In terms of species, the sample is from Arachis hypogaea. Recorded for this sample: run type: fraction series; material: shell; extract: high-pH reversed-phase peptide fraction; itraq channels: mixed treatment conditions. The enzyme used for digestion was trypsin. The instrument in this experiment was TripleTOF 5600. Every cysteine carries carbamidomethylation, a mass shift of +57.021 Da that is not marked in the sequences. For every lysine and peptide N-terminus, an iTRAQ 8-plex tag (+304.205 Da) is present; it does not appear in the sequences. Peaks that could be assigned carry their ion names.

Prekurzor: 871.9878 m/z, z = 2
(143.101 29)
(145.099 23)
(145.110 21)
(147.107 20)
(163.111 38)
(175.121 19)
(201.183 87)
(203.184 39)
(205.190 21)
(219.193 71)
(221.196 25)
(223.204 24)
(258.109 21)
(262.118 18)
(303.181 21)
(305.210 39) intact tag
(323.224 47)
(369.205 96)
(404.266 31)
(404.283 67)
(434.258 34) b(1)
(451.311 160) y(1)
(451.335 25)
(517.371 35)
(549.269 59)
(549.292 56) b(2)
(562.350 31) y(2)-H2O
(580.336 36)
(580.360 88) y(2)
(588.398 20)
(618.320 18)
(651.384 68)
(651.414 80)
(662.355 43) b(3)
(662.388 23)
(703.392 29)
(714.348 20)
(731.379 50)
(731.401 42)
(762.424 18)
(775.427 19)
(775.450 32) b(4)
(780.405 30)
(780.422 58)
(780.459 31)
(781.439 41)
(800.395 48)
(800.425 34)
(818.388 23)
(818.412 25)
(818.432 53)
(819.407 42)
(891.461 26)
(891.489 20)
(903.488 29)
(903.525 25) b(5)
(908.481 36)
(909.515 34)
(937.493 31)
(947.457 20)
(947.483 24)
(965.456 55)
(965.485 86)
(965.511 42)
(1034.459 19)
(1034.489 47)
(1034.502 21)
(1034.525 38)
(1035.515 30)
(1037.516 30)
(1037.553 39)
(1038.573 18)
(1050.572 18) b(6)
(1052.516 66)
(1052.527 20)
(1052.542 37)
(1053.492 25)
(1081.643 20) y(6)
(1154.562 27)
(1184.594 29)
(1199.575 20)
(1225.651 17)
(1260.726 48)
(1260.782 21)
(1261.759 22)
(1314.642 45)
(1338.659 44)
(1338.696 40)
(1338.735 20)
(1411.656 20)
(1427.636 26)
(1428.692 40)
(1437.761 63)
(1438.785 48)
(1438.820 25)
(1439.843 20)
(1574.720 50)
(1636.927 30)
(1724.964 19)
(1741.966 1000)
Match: EDIIQFIEK
Estimated probability: 90%
Could also be: none found
Chemical formula: C66[13C]14H131N17[15N]2O23
Error: -26.7 ppm
Share of listed intensity explained: 12%
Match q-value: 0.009
Taxon: Arachis hypogaea
Observed mass: 1741.961 Da
Order not shown by the fragments: none